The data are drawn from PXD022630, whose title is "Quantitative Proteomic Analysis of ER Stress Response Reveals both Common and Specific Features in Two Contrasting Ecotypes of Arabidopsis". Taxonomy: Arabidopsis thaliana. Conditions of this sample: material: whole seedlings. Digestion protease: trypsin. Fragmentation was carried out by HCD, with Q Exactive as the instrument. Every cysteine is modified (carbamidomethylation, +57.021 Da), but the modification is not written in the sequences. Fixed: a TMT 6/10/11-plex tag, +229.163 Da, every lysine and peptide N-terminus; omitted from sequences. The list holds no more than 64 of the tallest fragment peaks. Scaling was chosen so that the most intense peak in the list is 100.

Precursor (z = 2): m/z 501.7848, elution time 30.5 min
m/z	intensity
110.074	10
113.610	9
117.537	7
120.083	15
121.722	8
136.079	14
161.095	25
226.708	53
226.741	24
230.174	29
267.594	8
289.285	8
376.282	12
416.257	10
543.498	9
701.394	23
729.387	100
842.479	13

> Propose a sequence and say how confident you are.
WSPELAA, probability 98%

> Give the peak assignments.
729.387 is b4, 230.174 is cleaved tag, 161.095 is y2, 842.479 is b5, 416.257 is b1